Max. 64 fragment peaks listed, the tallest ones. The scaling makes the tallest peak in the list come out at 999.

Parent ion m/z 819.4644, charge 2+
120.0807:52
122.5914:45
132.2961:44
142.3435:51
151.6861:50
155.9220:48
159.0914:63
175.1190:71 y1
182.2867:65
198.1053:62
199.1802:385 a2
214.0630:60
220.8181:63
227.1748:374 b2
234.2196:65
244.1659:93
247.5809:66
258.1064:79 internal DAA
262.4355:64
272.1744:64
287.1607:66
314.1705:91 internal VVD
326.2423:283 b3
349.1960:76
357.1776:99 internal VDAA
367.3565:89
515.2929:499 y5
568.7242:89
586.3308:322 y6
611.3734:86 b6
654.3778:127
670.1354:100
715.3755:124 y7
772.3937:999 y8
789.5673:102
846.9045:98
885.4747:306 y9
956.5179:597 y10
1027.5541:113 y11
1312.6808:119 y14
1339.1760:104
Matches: {"LIVVDAAALGEAPGSVR": 0.99}
Modifications: none
Backbone bonds with an ion: 10 of 16
Order taken from the database: V4-A6, P13-V16

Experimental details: Organism(s): Candidatus Thiodictyon syntrophicum str. Cad16. Sample conditions: strain: Cad16T; genome: GCA_002813775.1; material: cells from in situ dialysis bag culture; medium: autotrophic Pfennig's medium II; setting: Lake Cadagno chemocline, in situ. The proteins had been digested by trypsin. These are HCD spectra acquired on Q Exactive.